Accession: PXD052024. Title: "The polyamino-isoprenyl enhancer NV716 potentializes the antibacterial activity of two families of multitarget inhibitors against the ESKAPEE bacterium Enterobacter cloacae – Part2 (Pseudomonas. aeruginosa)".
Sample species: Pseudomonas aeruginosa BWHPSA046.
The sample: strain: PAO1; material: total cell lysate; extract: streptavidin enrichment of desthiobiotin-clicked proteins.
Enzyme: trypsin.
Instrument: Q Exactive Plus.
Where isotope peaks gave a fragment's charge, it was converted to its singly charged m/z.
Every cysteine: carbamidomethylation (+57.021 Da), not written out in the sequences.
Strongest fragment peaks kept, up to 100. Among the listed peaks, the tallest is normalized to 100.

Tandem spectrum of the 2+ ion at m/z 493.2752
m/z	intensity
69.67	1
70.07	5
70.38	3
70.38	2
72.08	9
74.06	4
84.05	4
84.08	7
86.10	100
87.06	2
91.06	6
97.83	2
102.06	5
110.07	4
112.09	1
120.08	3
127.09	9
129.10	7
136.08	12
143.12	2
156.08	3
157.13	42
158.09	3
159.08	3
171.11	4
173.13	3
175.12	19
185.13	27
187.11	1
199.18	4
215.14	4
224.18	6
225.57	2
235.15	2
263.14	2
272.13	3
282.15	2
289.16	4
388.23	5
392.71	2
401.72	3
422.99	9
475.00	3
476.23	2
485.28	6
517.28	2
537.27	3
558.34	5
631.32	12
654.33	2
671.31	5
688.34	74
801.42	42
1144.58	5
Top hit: ALIGNEVNR (confident, 99%)
Elemental formula: C41H72N14O14
Calculated mass: 984.5352 Da
Error: +0.6 ppm
Explained intensity: 73%
Cleavages seen: 7 of 8
Protein match: Trigger factor (tig, Q9I2U2)
Order not shown by the fragments: A1-L2
Peak assignments:
72.08 V immonium
84.05 E-H2O immonium
86.10 L/I immonium
87.06 N immonium
102.06 E immonium
112.09 R-NH3 immonium
143.12 internal IG-CO
157.13 a2
158.09 y1-NH3
171.11 internal IG
175.12 y1
185.13 b2
272.13 y2-NH3
289.16 y2
388.23 y3
392.71 y7-NH3²⁺
517.28 y4
631.32 y5
671.31 y6-NH3
688.34 y6
801.42 y7